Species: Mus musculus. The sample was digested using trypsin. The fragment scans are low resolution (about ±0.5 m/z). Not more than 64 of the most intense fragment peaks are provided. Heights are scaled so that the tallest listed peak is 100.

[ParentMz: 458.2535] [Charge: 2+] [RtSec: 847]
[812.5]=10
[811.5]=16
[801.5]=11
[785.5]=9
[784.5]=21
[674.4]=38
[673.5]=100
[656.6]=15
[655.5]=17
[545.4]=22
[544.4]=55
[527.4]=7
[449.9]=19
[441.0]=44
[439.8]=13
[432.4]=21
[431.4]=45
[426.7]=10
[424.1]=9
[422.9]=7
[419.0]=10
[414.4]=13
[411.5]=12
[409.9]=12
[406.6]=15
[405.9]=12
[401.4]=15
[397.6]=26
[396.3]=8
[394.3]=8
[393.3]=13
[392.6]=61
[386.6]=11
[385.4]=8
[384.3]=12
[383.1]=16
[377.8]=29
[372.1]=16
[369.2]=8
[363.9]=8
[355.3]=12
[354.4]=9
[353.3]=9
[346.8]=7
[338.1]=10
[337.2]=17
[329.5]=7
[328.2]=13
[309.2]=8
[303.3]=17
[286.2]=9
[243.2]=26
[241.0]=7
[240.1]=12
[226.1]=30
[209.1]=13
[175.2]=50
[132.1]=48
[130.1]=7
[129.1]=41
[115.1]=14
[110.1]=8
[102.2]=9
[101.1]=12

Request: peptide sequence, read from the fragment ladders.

Precursor m/z = 458.2535, charge = 2+, neutral mass = 914.492 Da.

y series, read from the C-terminus, beginning at water plus a proton (19.018):
y1 175.2: +156.2 = R
y2 303.3: +128.1 = K/Q
y3 431.4: +128.1 = K/Q
y4 544.4: +113.0 = L/I
y5 673.5: +129.1 = E
y6 801.5: +128.0 = K/Q
Subtracting the last y ion from MH+: 114.0 = N

b ladder as read from the N-terminus, with a proton (1.007) as the base:
b2 243.2: +242.2 = a gap, perhaps E + L/I, or K/Q + N
b3 372.1: +128.9 = E

The peptide comes out as NQELQKR, calculated mass 914.493 Da. The masses do not tell L from I or K from Q, so that choice is not read from the ladders.

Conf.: 99%
Annotation: y1+ 175.2, y2+ 303.3, y3+ 431.4, y4+ 544.4, y5+ 673.5, y6+ 801.5, y6++ 401.4, b2+ 243.2, b3+ 372.1, y2-NH3+ 286.2, y4-NH3+ 527.4, y6-NH3+ 784.5, b2-NH3+ 226.1, b3-NH3+ 355.3, y4+ M+1 545.4, y5+ M+1 674.4, y6-NH3+ M+1 785.5